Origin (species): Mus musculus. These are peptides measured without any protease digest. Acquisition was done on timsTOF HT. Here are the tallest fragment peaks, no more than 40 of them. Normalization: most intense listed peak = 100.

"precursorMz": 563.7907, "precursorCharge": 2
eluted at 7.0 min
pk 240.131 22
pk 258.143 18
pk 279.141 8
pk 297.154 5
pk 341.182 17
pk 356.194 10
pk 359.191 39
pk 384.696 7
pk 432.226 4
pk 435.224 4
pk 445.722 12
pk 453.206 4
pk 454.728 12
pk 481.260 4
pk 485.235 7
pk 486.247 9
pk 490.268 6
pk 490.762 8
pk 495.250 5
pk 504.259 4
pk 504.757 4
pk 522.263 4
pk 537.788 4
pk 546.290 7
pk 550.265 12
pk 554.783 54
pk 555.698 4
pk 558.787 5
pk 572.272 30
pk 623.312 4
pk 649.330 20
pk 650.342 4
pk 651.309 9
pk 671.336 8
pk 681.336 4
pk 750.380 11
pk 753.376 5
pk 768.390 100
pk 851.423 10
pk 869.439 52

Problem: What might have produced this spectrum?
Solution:
1) EKTPVSEHVT (prob. 0.90)
2) AAPGTSSVPAPTA (prob. 0.05)
More than one sequence is compatible with the scan.

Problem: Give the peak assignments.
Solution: 356.19 [y3]; 485.24 [y4]; 572.27 [y5]; 671.34 [y6]; 768.39 [y7]; 384.70 [y7^2]; 869.44 [y8]; 435.22 [y8^2]; 258.14 [b2]; 359.19 [b3]; 454.73 [b8^2]; 504.26 [b9^2]; 750.38 [y7-H2O]; 851.42 [y8-H2O]; 490.27 [y9-H2O^2]; 490.76 [y9-NH3^2]; 240.13 [b2-H2O]; 341.18 [b3-H2O]; 753.38 [b7-H2O]; 445.72 [b8-H2O^2]; 495.25 [b9-H2O^2]; 554.78 [parent-H2O^2]; 453.21 [internal VSEH]; 550.27 [internal PVSEH]; 649.33 [internal PVSEHV]; 504.76 [b9^2 isotope]

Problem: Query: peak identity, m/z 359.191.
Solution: The peak at m/z 359.191 belongs to b3, i.e. the first 3 residues (EKT), charge 1+.

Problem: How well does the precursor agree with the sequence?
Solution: The error is +0.2 ppm relative to the theoretical m/z of 563.7906.